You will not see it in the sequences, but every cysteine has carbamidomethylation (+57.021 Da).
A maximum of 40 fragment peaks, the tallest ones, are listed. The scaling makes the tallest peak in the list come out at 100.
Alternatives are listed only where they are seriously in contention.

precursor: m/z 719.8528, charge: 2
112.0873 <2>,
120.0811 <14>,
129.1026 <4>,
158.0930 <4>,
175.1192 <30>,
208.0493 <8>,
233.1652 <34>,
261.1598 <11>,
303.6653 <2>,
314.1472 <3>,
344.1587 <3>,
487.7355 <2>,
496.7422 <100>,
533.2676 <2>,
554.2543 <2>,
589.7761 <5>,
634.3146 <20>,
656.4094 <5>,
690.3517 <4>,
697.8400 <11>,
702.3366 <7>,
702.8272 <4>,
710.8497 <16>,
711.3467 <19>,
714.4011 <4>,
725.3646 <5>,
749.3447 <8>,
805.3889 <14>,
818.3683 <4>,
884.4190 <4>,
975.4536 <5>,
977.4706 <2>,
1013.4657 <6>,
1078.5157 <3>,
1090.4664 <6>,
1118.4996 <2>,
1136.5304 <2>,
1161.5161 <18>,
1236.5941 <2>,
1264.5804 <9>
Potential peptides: {"FIADSRDTATGER": "99%"}
Elemental formula: C59H95N19O23 | Precursor mass error: +4.3 ppm | Matched intensity: 83% | Bond coverage: 9 of 12 | Order not fixed by the main ion series: F1-I2, S5-R6, G11-E12
Assigned peaks:
112.0873: R-NH3 immonium
120.0811: F immonium
158.0930: y_1-NH3
175.1192: y_1
233.1652: a_2
261.1598: b_2
344.1587: y_3-NH3
487.7355: y_9-H2O^2+
496.7422: y_9^2+
533.2676: y_5
554.2543: y_10^2+
589.7761: y_11^2+
634.3146: y_6
690.3517: b_6
710.8497: p-H2O^2+
711.3467: p-H2O^2+ isotope
749.3447: y_7
805.3889: b_7
975.4536: y_9-NH3
977.4706: b_9
1078.5157: b_10
1090.4664: y_10-NH3
1161.5161: y_11-NH3
1264.5804: b_12

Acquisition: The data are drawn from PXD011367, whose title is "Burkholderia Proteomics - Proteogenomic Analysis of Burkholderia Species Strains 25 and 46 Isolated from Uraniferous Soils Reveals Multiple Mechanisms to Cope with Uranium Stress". Organism(s): Burkholderia sp. H5.7(2011). Experimental condition: strain: SRS-46; genome: SAMN08567954; material: cells; treatment: uranyl nitrate; dose: 1000 µM uranium; time: 1 day; medium: 4 M medium with 0.04% yeast extract. Proteolytic enzyme: trypsin. Data were collected on Q Exactive.